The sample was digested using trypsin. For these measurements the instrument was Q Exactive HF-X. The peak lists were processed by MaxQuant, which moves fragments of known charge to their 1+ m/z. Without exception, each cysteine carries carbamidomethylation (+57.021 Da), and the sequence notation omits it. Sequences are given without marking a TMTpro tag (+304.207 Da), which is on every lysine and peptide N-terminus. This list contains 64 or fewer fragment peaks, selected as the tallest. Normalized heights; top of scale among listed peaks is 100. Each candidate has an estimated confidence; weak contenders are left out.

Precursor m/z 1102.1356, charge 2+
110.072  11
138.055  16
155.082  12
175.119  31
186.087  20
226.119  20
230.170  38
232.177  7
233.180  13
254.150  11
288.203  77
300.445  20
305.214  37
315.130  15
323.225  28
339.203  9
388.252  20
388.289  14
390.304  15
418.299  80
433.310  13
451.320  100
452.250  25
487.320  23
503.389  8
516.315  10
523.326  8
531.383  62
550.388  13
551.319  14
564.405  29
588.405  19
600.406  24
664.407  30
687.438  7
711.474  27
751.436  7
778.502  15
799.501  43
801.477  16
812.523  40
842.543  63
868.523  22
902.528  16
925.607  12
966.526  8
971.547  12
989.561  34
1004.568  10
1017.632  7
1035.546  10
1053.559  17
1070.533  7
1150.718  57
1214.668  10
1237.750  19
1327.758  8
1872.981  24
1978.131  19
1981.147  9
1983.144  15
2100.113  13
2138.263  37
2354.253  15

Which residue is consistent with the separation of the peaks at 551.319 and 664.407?
Between the peaks lies a gap of 113.088, matching leucine or isoleucine (L/I), for which the residue mass is 113.084.

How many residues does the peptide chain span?
Residue count: 14.

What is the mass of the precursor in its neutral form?
2202.257 Da = 2 × (m/z − 1.00728).

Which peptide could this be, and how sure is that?
M(ox)VLSNTSPQITFLK, secure, 99%

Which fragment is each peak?
intact tag = 305.214 | int PQI = 339.203 | y1-H2O = 433.310 | y1 = 451.320 | b1 = 452.250 | b2-CH4SO = 487.320 | a2 = 523.326 | b2 = 551.319 | y2 = 564.405 | b3-CH4SO = 600.406 | b3 = 664.407 | b4-CH4SO = 687.438 | y3 = 711.474 | b4 = 751.436 | b5-CH4SO = 801.477 | y4 = 812.523 | b6-CH4SO = 902.528 | y5 = 925.607 | b6 = 966.526 | b7-CH4SO = 989.561 | b7-H2O = 1035.546 | b7 = 1053.559 | y7 = 1150.718 | b9-CH4SO = 1214.668 | y8 = 1237.750 | b10-CH4SO = 1327.758

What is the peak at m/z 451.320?
m/z 451.320 corresponds to y1, i.e. the last residue (K), charge 1+.

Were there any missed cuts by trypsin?
There are none.

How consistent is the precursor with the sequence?
With a calculated m/z of 1102.1362, the error comes to -0.6 ppm.

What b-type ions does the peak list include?
b1, b2, b3, b4, b6 and b7.